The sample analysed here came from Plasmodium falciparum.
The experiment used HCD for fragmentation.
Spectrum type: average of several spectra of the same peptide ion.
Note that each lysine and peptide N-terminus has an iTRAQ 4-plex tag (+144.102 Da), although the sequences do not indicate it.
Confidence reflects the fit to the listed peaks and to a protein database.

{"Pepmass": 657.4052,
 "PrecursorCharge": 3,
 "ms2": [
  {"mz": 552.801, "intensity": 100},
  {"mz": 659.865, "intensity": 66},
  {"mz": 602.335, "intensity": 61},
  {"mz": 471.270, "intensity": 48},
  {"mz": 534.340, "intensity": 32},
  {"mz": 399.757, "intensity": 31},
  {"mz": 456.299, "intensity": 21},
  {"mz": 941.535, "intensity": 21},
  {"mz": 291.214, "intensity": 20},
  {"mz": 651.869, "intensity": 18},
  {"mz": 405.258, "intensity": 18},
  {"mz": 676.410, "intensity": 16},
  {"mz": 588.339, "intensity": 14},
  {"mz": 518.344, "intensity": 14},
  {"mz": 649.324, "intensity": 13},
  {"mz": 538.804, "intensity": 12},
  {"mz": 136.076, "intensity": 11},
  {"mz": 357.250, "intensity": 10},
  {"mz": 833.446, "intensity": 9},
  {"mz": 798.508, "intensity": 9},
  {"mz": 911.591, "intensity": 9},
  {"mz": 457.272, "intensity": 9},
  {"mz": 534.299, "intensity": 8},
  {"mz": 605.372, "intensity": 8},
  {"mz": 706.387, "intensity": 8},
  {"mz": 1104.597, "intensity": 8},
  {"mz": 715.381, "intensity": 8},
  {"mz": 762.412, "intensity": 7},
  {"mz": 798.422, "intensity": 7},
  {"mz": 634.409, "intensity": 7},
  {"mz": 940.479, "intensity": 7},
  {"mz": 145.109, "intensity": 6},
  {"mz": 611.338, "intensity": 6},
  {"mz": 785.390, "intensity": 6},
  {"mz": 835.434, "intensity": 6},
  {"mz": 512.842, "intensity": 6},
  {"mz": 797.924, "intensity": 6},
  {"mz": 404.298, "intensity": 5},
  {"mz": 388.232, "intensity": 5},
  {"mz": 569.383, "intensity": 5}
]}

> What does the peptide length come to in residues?
It has 14 residues.

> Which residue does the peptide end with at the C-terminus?
Lysine, written K.

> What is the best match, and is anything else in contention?
* KNPLGLIIALDENK (99%)

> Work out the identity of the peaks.
intact tag 145.109
y1 291.214
y2-NH3 388.232
b5²⁺ 399.757
y2 405.258
b6²⁺ 456.299
b7²⁺ 512.842
y3 534.299
b8²⁺ 569.383
y4 649.324
y5 762.412
b5 798.508
y6 833.446
b6 911.591

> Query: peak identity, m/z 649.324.
The signal at m/z 649.324 is annotated y4: the last 4 residues (DENK), charge 1+.

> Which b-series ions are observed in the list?
b5, b6, b7 and b8.

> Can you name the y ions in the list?
y1, y2, y3, y4, y5 and y6.